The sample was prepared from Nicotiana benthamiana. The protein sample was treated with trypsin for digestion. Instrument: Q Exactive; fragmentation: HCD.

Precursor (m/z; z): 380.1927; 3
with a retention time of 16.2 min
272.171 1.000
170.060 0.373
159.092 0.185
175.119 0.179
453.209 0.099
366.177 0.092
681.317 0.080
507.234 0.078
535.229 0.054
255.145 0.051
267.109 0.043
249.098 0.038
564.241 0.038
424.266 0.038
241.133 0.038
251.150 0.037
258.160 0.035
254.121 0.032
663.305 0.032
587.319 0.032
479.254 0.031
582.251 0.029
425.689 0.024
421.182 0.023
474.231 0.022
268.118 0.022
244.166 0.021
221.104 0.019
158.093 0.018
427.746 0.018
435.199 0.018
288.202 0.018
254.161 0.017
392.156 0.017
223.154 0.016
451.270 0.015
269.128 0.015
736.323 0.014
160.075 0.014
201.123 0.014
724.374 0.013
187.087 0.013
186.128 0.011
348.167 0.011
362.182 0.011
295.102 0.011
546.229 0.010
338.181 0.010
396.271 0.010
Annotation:
- y_1 +R, 175.119
- y_2 +P, 272.171
- y_4 +SD, 474.231
- y_5 +L, 587.319
- y_6 +H, 724.374
- y_1-NH3, 158.093
- y_2-H2O, 254.161
- y_2-NH3, 255.145
- a_2, 258.160
- int(LS), 201.123
- int(HL-CO), 223.154
- int(EH-H2O), 249.098
- int(HL), 251.150
- int(EH), 267.109
- int(HLS), 338.181
- int(VEH-H2O), 348.167
- int(VEH), 366.177
- int(HLSD), 453.209
- imm. W, 159.092
Plausible peptides: {"WVEHLSDPR": 0.99}
Formula: C51H75N15O15
Matched intensity: 63%
Cleavages seen: 5 of 8
Neutral mass: 1137.556 Da
Order not shown by the fragments: W1-E3, S6-D7